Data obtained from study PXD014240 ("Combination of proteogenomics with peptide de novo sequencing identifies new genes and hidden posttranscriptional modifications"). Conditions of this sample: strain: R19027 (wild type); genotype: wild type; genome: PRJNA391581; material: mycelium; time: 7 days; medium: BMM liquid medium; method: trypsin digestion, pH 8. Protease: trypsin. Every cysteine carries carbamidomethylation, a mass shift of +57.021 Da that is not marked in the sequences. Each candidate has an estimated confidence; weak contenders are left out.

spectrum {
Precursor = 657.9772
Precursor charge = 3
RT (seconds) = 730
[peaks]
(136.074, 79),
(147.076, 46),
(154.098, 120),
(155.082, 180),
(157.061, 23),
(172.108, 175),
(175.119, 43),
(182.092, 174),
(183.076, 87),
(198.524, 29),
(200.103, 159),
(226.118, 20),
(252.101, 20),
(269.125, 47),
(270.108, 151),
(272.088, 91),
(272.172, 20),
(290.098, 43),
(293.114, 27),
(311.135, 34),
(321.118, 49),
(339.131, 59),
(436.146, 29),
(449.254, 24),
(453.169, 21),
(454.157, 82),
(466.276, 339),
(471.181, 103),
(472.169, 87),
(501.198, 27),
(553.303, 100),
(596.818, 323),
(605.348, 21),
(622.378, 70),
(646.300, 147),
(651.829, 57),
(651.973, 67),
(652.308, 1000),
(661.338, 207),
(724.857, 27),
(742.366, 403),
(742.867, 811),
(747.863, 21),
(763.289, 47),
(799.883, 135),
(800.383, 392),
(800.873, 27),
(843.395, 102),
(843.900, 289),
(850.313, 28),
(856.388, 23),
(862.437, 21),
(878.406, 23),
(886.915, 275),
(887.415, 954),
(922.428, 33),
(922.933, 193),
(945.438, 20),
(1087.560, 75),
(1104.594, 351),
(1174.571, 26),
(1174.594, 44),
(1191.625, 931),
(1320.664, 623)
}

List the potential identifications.
QASSDYESPQQERPPPR
P(correct): 0.99
Next best: none close

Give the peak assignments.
[(652.308, "prec-NH3(3+)"), (1191.625, "y10"), (1320.664, "y11"), (742.366, "y12(2+)"), (1104.594, "y9"), (466.276, "y4"), (886.915, "y15(2+)"), (172.108, "a2"), (182.092, "b2-H2O"), (200.103, "b2"), (270.108, "b3-NH3"), (799.883, "y13(2+)"), (471.181, "b5-H2O"), (843.395, "y14(2+)"), (272.088, "int. SSD-H2O"), (472.169, "b5-NH3"), (183.076, "b2-NH3"), (136.074, "imm Y"), (1087.560, "y9-NH3"), (622.378, "y5"), (651.973, "prec-H2O(3+)"), (651.829, "y11-H2O(2+)"), (269.125, "b3-H2O"), (763.289, "b7-H2O"), (1174.594, "y10-NH3"), (175.119, "y1"), (290.098, "int. SSD"), (922.428, "y16(2+)"), (850.313, "b8-H2O"), (293.114, "int. YE"), (449.254, "y4-NH3"), (878.406, "y15-NH3(2+)"), (605.348, "y5-NH3"), (226.118, "int. PQ"), (272.172, "y2")]

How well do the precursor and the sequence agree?
Calculation gives m/z 657.9767, hence an error of +0.8 ppm.

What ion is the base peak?
m/z 652.308 = prec-NH3(3+); the whole peptide after loss of ammonia.